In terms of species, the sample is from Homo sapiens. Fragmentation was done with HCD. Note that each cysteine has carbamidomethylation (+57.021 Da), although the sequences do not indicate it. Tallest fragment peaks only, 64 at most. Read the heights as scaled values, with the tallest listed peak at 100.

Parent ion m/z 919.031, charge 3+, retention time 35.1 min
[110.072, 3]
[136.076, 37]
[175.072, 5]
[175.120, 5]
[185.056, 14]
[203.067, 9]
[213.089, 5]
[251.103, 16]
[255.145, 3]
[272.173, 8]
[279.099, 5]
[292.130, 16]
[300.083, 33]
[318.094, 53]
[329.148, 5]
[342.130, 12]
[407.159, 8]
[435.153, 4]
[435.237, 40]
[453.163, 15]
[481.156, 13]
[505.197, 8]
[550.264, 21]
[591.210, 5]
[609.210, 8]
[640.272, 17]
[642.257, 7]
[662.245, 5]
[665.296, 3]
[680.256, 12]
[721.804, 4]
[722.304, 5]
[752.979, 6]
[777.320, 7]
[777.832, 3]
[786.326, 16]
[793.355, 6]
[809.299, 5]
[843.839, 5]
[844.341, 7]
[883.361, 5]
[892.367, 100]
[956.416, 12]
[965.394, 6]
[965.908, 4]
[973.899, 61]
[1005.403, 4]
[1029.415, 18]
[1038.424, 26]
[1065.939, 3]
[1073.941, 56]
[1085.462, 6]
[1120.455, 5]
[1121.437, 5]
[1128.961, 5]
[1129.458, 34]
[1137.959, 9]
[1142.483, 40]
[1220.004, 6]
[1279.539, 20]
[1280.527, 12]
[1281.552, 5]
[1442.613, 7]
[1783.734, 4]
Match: DSDYQAEYPDEYHGEYQDDYPR
Assignment confidence: confident, 99%
Modifications: none
Chemical formula: C120H155N29O47
Cleavages seen: 20 of 21
Protein: Calponin-3 (CNN3, Q15417)
Location: 297-318
Organism: Homo sapiens
What each peak is: {"110.072": "Imm-H", "136.076": "Imm-Y", "175.072": "a2", "175.120": "y1", "185.056": "b2-H2O", "203.067": "b2", "213.089": "int PD", "251.103": "int DY-CO", "255.145": "y2-NH3", "272.173": "y2", "279.099": "int DY", "292.130": "int YQ", "300.083": "b3-H2O", "318.094": "b3", "329.148": "int QAE", "342.130": "int PDE", "407.159": "int DYQ", "435.237": "y3", "453.163": "a4", "481.156": "b4", "505.197": "int EYPD", "550.264": "y4", "591.210": "b5-H2O", "609.210": "b5", "640.272": "y10++", "642.257": "int PDEYH", "662.245": "b6-H2O", "665.296": "y5", "680.256": "b6", "721.804": "y11++", "722.304": "y11++ isotope", "777.320": "y12-H2O++", "786.326": "y12++", "793.355": "y6", "809.299": "b7", "843.839": "y13++", "844.341": "y13++ isotope", "883.361": "y14-H2O++", "892.367": "y14++", "956.416": "y7", "965.394": "y15-NH3++", "973.899": "y15++", "1029.415": "y16-H2O++", "1038.424": "y16++", "1073.941": "y17++", "1085.462": "y8", "1128.961": "y18-H2O++", "1129.458": "y18-NH3++", "1137.959": "y18++", "1142.483": "y9", "1279.539": "y10", "1442.613": "y11", "1783.734": "y14"}